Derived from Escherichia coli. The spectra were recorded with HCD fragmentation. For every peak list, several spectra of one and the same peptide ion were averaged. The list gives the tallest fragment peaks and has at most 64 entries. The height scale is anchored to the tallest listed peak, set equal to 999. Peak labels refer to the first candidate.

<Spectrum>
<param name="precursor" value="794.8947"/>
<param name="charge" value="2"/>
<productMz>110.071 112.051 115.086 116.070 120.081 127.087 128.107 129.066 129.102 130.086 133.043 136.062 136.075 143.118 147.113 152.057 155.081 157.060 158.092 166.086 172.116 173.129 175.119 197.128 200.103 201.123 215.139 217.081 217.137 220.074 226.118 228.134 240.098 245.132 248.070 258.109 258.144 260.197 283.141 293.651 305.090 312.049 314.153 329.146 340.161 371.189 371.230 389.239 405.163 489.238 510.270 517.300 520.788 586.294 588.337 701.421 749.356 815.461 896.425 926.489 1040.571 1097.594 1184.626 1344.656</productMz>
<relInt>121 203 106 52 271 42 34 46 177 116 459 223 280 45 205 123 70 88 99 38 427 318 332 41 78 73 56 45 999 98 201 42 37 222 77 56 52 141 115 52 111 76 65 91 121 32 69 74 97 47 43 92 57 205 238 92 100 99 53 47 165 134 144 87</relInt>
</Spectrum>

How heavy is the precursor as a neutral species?
1587.775 Da, where the mass equals 2 times (m/z − 1.00728).

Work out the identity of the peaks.
147.11 → y1
260.20 → y2
389.24 → y3
517.30 → y4
588.34 → y5
701.42 → y6
815.46 → y7
1040.57 → y9
520.79 → y9^2+
1097.59 → y10
1184.63 → y11
1344.66 → y12
245.13 → b2
405.16 → b3
129.10 → y1-H2O
130.09 → y1-NH3
371.23 → y3-H2O
926.49 → y8-NH3
217.14 → a2
283.14 → int GPQ
305.09 → int C(cam)SG
329.15 → int AQE
340.16 → int PQN
371.19 → int QEL
133.04 → imm C(cam)

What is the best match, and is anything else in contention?
MIC(cam)SGPQNLAQELK (confidence 0.99)